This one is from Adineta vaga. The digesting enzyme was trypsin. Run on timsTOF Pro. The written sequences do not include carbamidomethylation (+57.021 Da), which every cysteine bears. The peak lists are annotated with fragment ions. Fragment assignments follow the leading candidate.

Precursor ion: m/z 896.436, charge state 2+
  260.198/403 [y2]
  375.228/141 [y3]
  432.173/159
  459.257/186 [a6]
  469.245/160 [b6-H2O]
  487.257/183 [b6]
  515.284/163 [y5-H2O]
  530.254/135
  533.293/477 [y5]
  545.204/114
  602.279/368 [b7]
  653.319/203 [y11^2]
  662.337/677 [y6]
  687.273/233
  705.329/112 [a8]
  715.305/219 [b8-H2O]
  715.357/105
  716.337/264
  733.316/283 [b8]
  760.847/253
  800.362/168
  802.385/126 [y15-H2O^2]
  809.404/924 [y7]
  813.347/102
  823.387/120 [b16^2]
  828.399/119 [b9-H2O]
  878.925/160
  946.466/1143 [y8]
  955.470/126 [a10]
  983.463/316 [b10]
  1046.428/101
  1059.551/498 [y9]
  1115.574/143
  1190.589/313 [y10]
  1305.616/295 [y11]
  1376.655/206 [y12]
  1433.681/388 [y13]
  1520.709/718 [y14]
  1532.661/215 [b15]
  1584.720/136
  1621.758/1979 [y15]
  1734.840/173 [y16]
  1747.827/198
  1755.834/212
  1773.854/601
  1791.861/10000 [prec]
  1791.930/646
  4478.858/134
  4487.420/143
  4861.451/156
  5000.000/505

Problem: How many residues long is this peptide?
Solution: Residue count: 17.

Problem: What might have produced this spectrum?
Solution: GITSGADMIHFEGTDIK
Confidence in the match: near certain, 99%

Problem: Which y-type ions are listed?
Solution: y2, y3, y5, y6, y7, y8, y9, y10, y11, y12, y13, y14, y15 and y16.